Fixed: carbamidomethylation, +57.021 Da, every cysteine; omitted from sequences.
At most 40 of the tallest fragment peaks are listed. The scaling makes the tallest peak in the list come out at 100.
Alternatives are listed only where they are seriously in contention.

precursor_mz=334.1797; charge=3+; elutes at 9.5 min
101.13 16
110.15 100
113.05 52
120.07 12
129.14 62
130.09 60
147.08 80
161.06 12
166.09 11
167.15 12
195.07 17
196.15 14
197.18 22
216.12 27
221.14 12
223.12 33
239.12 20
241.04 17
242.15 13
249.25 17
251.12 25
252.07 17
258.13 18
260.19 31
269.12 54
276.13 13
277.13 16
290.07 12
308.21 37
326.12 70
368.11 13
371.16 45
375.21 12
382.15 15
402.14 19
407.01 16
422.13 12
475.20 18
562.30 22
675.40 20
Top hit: GMHISSQIK, confident
Modified residues: none | Monoisotopic mass: 999.5172 Da | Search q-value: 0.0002 | Organism: Homo sapiens | Stretches of unproven order: G1-M2, S6-Q7
Fragment ions: H immonium 110.15, y1 147.08, b3 326.12, y1-H2O 129.14, b7^2+ 371.16, y2 260.19, y5 562.30, y6 675.40, y4 475.20, y7^2+ 407.01, a2 161.06

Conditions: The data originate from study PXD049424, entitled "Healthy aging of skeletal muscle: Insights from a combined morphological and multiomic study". Sample from Homo sapiens. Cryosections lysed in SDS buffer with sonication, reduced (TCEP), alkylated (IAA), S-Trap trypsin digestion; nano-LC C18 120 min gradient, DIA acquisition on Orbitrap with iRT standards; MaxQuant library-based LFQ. The sample: material: skeletal muscle biopsy; clinical group: healthy (no neuromuscular disorder); extract: whole tissue protein lysate, tryptic digest. The peptides result from digestion with trypsin. Instrument: Orbitrap Fusion Lumos, HCD. MS2 resolution: low (0.5 m/z tolerance).